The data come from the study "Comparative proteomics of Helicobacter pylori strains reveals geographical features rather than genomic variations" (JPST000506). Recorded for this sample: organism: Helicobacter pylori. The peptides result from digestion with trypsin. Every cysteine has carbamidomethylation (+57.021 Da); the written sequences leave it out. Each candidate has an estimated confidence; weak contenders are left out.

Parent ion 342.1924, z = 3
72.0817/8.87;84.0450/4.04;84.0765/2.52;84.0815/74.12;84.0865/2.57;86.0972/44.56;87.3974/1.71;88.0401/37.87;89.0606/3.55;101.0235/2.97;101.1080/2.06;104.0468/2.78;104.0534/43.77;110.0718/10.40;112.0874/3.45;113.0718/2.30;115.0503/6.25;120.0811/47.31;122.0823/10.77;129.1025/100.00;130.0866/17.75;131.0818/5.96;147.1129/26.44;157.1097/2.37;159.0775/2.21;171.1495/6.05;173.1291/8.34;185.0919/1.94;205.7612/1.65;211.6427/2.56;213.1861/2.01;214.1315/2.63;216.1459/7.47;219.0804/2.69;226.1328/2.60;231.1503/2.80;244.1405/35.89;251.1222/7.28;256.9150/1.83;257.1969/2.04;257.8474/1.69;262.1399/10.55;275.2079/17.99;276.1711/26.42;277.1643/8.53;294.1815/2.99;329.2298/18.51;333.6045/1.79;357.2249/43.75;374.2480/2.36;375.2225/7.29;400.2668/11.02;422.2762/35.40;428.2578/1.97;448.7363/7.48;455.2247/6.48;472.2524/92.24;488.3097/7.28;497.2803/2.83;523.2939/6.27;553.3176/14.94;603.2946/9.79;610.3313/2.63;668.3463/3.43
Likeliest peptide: RSLDMFKK [0.99]
PTMs: none
Elemental formula: C45H77N13O12S
Bond coverage: 6 of 7
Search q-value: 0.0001
Protein's organism: Helicobacter pylori
Precursor neutral mass: 1023.555 Da
Peak assignments: 147.11: y1 | 275.21: y2 | 422.28: y3 | 211.64: y3++ | 553.32: y4 | 277.16: y4++ | 668.35: y5 | 244.14: b2 | 357.22: b3 | 472.25: b4 | 603.29: b5 | 129.10: y1-H2O | 130.09: y1-NH3 | 257.20: y2-H2O | 226.13: b2-H2O | 455.22: b4-NH3 | 216.15: a2 | 329.23: a3 | 276.17: internal FK | 84.08: K-NH3 immonium | 86.10: L/I immonium | 88.04: D immonium | 101.11: K immonium | 104.05: M immonium | 112.09: R-NH3 immonium | 120.08: F immonium